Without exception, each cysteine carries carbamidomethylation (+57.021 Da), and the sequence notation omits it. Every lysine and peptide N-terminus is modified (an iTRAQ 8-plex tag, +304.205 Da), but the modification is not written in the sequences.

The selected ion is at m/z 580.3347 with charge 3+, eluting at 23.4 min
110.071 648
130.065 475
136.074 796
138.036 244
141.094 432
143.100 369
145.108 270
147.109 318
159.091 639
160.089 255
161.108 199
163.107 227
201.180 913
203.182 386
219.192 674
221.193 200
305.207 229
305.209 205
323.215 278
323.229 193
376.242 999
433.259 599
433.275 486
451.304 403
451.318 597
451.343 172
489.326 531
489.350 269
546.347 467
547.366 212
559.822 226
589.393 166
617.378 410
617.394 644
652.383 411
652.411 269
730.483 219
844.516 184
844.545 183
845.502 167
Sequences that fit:
1. QLAINWEEK | 0.99
Modified residues: only the fixed ones | Formula: C65[13C]14H127N19[15N]2O22 | Calculated monoisotopic mass: 1737.9875 Da | Precursor mass error: -3.0 ppm | Explained intensity: 22% | Order taken from the database: W6-E8
Peak annotations: 451.318 (y1 +K) | 433.275 (b1 +Q) | 546.347 (b2 +L) | 617.394 (b3 +A) | 730.483 (b4 +I) | 844.516 (b5 +N) | 589.393 (a3) | 159.091 (immonium W)

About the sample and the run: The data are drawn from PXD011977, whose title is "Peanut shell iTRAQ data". The material is from Arachis hypogaea. The sample: run type: fraction series; material: shell; extract: high-pH reversed-phase peptide fraction; itraq channels: mixed treatment conditions. Protease: trypsin. The spectra were recorded on TripleTOF 5600.